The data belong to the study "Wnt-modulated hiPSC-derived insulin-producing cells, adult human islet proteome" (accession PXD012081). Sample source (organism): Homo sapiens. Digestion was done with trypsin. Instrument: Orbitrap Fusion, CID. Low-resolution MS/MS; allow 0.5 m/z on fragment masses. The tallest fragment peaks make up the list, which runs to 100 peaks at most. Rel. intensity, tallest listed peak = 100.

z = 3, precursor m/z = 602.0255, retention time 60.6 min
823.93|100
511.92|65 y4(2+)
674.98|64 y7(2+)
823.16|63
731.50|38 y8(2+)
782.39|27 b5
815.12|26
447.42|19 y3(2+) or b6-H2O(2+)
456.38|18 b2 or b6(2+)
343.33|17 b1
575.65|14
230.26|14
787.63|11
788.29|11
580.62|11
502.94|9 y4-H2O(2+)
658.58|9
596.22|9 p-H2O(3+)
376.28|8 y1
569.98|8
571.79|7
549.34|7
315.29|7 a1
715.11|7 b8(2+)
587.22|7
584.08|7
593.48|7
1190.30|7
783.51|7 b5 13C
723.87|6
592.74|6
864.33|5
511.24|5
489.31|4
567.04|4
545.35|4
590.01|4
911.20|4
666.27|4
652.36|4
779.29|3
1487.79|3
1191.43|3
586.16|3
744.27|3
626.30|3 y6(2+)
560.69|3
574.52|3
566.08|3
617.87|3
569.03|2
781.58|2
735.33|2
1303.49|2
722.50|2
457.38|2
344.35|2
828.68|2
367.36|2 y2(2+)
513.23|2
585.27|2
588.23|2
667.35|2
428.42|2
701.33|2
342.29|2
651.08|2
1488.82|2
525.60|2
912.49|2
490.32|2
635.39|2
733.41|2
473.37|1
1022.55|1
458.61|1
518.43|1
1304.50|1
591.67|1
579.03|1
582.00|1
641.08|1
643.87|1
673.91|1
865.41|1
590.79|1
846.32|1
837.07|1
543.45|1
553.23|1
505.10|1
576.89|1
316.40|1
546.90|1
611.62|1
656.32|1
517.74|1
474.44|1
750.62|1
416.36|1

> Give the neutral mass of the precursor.
It comes to 1803.055 Da, via (m/z − 1.00728) × 3.

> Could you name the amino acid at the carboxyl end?
Lysine, K.

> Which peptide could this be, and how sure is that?
1. (tmt)-ILPNDEC(cam)K(tmt)K(tmt), probability 99%

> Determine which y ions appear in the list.
y1, y2, y4, y6, y7 and y8.